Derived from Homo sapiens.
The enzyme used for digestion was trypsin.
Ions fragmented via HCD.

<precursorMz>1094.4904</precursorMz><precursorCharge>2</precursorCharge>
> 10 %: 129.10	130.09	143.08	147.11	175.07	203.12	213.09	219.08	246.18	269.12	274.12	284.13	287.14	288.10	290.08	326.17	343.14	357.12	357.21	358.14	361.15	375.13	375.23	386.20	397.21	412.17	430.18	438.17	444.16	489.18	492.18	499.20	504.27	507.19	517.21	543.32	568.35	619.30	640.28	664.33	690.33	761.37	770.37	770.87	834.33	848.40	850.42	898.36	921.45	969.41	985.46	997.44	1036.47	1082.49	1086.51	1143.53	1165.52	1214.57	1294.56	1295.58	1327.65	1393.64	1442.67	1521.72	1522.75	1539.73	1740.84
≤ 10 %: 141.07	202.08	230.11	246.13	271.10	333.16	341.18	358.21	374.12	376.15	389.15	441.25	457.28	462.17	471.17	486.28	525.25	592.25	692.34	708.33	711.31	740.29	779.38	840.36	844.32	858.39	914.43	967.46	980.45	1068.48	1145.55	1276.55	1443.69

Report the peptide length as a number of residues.
Residues: 21.

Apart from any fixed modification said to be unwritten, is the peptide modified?
Yes; carbamylation on the N-terminus.

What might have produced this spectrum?
(+43.01)-VMSSSNPDLAGTHSAADEEVK [secure, 99%]

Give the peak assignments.
129.10 y1-H2O+ | 130.09 y1-NH3+ | 143.08 b1+ | 147.11 y1+ | 175.07 SS internal | 202.08 SN internal | 213.09 PD internal | 219.08 MS internal | 230.11 AGT internal | 246.13 a2+ | 246.18 y2+ | 274.12 b2+ | 326.17 PDL internal | 333.16 a3+ | 343.14 b3-H2O+ | 357.21 y3-H2O+ | 361.15 b3+ | 374.12 DEE internal | 375.23 y3+ | 376.15 SSSN internal | 397.21 PDLA internal | 430.18 b4-H2O+ | 504.27 y4+ | 517.21 b5-H2O+ | 619.30 y5+ | 664.33 y13++ | 690.33 y6+ | 761.37 y7+ | 770.37 y15++ | 770.87 y15++ 13C | 848.40 y8+ | 967.46 y9-H2O+ | 985.46 y9+ | 1086.51 y10+ | 1143.53 y11+ | 1214.57 y12+ | 1327.65 y13+ | 1442.67 y14+ | 1521.72 y15-H2O+ | 1539.73 y15+

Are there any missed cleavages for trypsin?
Missed cleavages: none.

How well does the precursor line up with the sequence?
The calculated m/z is 1094.4948, so the error is -4.0 ppm.